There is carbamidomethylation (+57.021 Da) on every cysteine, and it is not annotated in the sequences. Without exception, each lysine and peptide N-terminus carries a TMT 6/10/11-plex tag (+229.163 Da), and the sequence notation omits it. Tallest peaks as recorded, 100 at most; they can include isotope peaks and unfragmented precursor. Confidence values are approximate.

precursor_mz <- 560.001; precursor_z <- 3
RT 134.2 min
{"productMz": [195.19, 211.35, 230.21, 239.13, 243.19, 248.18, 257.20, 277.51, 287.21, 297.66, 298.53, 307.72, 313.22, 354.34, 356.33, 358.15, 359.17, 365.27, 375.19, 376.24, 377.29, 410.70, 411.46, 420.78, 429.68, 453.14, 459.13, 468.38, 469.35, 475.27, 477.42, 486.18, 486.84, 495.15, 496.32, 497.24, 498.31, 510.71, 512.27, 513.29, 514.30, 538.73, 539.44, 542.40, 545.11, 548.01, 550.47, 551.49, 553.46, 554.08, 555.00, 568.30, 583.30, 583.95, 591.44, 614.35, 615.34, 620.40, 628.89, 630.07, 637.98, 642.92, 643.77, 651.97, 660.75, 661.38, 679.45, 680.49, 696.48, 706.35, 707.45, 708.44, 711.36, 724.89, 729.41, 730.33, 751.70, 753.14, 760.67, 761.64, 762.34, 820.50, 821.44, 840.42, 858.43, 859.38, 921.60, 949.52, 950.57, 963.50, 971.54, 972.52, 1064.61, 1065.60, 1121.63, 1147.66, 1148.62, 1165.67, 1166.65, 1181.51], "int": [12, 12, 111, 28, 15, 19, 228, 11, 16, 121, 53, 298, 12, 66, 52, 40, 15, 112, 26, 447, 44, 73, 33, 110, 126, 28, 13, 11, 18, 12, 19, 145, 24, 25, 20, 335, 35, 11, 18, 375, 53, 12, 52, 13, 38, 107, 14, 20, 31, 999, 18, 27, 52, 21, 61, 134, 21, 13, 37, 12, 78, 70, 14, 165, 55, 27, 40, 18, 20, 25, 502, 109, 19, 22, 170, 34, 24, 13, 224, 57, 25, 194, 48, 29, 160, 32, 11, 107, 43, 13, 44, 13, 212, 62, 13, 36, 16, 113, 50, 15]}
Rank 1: GPLPIIEDTHK, very high, 99%
Modified residues: only the fixed ones
Elemental formula: C71[13C]8H130N16[15N]2O21
Calculated mass: 1676.9867 Da
Bond coverage: 8 of 10
Precursor neutral mass: 1676.981 Da
Residues the ladder does not order: G1-L3
Assignments: 257.20 = y2++ | 297.66 = b4++ | 307.72 = y3++ | 354.34 = b5++ | 365.27 = y4++ | 376.24 = y1 | 377.29 = y1 isotope | 410.70 = b6++ | 420.78 = y5-H2O++ | 429.68 = y5++ | 486.18 = y6++ | 497.24 = b3 | 498.31 = b3 isotope | 513.29 = y2 | 514.30 = y2 isotope | 554.08 = parent-H2O+++ | 591.44 = y8++ | 614.35 = y3 | 615.34 = y3 isotope | 651.97 = b10++ | 707.45 = b5 | 708.44 = b5 isotope | 729.41 = y4 | 730.33 = y4 isotope | 820.50 = b6 | 821.44 = b6 isotope | 840.42 = y5-H2O | 858.43 = y5 | 859.38 = y5 isotope | 949.52 = b7 | 950.57 = b7 isotope | 971.54 = y6 | 972.52 = y6 isotope | 1064.61 = b8 | 1065.60 = b8 isotope | 1147.66 = b9-H2O | 1148.62 = b9-H2O isotope | 1165.67 = b9 | 1166.65 = b9 isotope

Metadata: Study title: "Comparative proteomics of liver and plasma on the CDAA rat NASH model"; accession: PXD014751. The specimen is from Rattus norvegicus. Enzymatic digestion was performed using trypsin. Spectra were acquired by CID fragmentation; the instrument was Orbitrap Fusion Lumos. Fragment m/z values are accurate only to about 0.5.